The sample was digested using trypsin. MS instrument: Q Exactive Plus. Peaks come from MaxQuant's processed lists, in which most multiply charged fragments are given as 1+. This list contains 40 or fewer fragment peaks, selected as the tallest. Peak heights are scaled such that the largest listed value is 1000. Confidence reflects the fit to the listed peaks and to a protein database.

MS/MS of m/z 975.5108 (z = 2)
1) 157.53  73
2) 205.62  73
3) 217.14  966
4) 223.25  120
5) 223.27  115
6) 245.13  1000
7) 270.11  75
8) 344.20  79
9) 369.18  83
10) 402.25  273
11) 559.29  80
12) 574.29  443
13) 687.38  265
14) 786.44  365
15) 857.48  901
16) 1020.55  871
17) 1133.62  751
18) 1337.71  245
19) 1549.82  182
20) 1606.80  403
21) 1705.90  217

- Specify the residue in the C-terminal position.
  R, that is, arginine.

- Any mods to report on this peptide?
  No reportable modification.

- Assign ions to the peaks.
  y3 = 402.25; y5 = 574.29; y6 = 687.38; y7 = 786.44; y8 = 857.48; y9 = 1020.55; y10 = 1133.62; y12 = 1337.71; y14 = 1549.82; y15 = 1606.80; y16 = 1705.90; b2 = 245.13; b3 = 344.20; a2 = 217.14; internal-GPD = 270.11; internal-VGPD = 369.18

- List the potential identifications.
  1. MIVGPDGFLYAVIGDLNR (prob. 99%)

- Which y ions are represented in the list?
  y3, y5, y6, y7, y8, y9, y10, y12, y14, y15 and y16.

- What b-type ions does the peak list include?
  b2 and b3.

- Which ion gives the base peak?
  For m/z 245.13, the assignment is b2: the first 2 residues (MI), charge 1+.